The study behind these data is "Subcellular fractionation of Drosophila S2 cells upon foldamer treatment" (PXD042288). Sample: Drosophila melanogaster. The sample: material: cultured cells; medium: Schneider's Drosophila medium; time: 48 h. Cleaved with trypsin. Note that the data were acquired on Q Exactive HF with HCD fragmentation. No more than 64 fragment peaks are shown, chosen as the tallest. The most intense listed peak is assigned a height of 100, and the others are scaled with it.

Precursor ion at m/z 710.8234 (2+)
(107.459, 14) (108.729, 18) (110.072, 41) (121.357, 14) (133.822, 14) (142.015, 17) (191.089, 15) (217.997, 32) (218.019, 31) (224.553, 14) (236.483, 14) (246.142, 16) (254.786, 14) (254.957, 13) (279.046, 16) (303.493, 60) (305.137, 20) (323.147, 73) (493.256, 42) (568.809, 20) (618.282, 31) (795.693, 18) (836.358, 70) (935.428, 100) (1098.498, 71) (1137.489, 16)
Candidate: ANHYVNGGDFGNR
Probability: 90%
Competing matches: none close
Modified residues: none
Chemical formula: C60H85N21O20
Calculated monoisotopic mass: 1419.6280 Da
Error: +3.0 ppm
Bond coverage: 5 of 12
Taxon: Drosophila melanogaster
Measured neutral mass: 1419.632 Da
Stretches of unproven order: A1-N2, N6-D9, F10-R13
Annotated peaks:
m/z 110.072: immonium H
m/z 305.137: b3-H2O
m/z 323.147: b3
m/z 493.256: y4
m/z 618.282: y11(2+)
m/z 836.358: y8
m/z 935.428: y9
m/z 1098.498: y10